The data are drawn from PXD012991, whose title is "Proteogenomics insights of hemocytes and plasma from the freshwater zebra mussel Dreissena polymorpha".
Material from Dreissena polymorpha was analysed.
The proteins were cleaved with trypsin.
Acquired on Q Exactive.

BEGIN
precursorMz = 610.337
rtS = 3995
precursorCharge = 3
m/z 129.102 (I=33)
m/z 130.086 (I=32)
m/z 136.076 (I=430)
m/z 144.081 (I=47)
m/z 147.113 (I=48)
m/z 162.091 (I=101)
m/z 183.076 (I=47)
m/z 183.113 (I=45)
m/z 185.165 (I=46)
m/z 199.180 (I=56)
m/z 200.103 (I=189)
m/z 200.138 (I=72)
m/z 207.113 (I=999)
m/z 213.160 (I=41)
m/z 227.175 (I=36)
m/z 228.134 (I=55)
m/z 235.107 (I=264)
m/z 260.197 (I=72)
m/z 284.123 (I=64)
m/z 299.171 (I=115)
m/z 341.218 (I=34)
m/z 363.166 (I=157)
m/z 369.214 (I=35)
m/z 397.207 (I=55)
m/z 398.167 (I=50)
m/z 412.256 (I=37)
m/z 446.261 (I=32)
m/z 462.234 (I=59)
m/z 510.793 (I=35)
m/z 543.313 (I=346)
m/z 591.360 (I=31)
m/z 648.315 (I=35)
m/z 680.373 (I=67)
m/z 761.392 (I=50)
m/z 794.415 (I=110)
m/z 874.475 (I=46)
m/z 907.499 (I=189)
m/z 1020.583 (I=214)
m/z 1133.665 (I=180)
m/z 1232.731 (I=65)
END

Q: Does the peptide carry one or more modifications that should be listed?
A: None.

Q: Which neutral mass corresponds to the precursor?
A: Taking the proton mass 1.00728 off the m/z and then multiplying by 3 gives 1827.989 Da.

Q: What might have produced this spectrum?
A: SFYAQVIILNHPGEIK
How sure: very high

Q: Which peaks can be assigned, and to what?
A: {"y1-H2O": 129.10, "y1-NH3": 130.09, "immonium Y": 136.08, "y1": 147.11, "int(VI-CO)": 185.17, "int(II-CO)": 199.18, "int(AQ)": 200.10, "int(QV-CO)": 200.14, "a2": 207.11, "int(VI)": 213.16, "int(II)": 227.18, "int(QV)": 228.13, "b2": 235.11, "y2": 260.20, "int(PGE)": 284.12, "int(AQV)": 299.17, "int(QVI)": 341.22, "int(YAQ)": 363.17, "int(PGEI)": 397.21, "b3": 398.17, "int(AQVI)": 412.26, "y4": 446.26, "int(YAQV)": 462.23, "y9++": 510.79, "y5": 543.31, "y6": 680.37, "y7": 794.42, "y8": 907.50, "y9": 1020.58, "y10": 1133.67, "y11": 1232.73}

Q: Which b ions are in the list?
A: b2 and b3.

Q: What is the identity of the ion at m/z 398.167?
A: What appears at m/z 398.167 is b3, namely the first 3 residues (SFY), charge 1+.

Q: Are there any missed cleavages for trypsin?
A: Missed cleavages: none.